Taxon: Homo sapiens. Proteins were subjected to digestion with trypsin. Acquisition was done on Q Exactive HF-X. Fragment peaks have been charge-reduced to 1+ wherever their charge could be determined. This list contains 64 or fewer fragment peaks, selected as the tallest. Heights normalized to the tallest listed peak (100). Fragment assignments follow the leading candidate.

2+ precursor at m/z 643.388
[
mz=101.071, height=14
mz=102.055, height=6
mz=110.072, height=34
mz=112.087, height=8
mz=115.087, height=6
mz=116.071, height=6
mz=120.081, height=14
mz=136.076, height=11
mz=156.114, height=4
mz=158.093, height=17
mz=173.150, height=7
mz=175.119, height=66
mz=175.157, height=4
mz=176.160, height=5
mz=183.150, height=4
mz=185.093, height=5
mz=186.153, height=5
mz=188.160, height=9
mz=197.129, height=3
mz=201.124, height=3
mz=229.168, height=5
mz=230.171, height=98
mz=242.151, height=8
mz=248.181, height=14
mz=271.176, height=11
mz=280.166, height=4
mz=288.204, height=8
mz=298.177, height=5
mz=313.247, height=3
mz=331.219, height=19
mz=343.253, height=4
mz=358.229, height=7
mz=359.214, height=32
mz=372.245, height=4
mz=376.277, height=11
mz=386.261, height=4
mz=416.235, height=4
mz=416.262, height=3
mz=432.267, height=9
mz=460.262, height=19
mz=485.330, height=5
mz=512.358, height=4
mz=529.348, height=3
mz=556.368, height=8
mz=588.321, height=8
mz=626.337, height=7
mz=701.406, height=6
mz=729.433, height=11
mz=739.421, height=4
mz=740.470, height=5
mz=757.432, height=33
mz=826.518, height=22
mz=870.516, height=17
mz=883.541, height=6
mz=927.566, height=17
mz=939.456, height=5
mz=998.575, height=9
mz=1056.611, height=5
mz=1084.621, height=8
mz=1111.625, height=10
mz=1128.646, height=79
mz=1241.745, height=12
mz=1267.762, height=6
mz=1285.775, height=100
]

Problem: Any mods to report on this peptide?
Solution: Yes, it bears a TMT 6/10/11-plex tag on the N-terminus.

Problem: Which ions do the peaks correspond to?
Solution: imm(Q) = 101.071 | imm(E) = 102.055 | imm(R-NH3) = 112.087 | y1-NH3 = 158.093 | y1 = 175.119 | tag ion = 230.171 | y2-NH3 = 271.176 | int(PSL-H2O) = 280.166 | y2 = 288.204 | int(PSL) = 298.177 | a1 = 331.219 | b1 = 359.214 | y3 = 416.262 | a2 = 432.267 | b2 = 460.262 | y4 = 529.348 | b4-H2O = 626.337 | a5 = 729.433 | b5-H2O = 739.421 | b5 = 757.432 | y7 = 826.518 | b6 = 870.516 | y8 = 927.566 | b7 = 998.575 | prec = 1285.775

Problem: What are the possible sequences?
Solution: [TMT6plex]-ETPSLLQLR
Estimated confidence: 99%